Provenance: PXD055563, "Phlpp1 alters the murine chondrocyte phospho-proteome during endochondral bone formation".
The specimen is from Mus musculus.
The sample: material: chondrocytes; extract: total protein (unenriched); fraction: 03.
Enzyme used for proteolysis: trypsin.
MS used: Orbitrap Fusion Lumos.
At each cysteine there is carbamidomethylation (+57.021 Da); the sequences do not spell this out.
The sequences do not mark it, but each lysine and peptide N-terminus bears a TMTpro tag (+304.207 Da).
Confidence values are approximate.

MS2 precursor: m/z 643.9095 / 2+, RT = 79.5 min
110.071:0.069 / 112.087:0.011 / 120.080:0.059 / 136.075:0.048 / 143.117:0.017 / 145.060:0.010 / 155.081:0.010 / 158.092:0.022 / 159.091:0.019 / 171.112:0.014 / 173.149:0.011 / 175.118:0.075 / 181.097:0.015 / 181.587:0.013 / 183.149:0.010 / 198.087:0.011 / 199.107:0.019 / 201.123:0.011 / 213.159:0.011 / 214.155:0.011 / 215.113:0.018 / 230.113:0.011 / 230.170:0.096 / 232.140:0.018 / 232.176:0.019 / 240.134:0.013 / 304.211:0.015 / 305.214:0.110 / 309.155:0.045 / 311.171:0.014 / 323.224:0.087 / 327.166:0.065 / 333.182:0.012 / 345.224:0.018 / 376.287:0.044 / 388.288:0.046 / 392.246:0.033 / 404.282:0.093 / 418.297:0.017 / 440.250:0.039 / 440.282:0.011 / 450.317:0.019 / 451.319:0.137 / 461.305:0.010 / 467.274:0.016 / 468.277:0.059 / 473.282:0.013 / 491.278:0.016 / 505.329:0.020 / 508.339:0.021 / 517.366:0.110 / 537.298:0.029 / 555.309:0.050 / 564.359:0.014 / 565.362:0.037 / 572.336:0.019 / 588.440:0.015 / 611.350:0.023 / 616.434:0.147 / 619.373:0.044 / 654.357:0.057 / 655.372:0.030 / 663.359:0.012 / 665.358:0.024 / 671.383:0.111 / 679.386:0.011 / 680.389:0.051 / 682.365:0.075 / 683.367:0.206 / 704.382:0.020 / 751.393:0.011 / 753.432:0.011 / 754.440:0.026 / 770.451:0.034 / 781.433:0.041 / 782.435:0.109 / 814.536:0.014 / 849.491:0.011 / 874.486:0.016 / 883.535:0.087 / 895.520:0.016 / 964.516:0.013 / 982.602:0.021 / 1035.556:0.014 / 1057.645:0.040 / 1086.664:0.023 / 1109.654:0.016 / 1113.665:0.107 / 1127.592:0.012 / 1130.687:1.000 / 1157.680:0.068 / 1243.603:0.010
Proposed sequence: VLVPTQIGR, secure, 99%
Monoisotopic mass: 1285.8043 Da; Error: +0.1 ppm; Explained intensity: 26%; Cleavages seen: 7 of 8; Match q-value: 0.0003; Protein: RIKEN cDNA 2410002F23 gene (2410002F23Rik, Q3TE80); Residues: 5-13; Taxon: Mus musculus; Order taken from the database: P4-T5
Fragment assignments: y1 = 175.118 | y2 = 232.140 | y3 = 345.224 | y4 = 473.282 | y6 = 671.383 | y7 = 770.451 | y8 = 883.535 | b1 = 404.282 | b2 = 517.366 | b3 = 616.434 | b5 = 814.536 | y1-NH3 = 158.092 | y2-NH3 = 215.113 | y6-NH3 = 654.357 | a1 = 376.287 | a3 = 588.440 | int. PTQ-H2O = 309.155 | int. PTQ = 327.166 | int. PTQI = 440.250 | R-NH3 immonium = 112.087 | cleaved tag = 305.214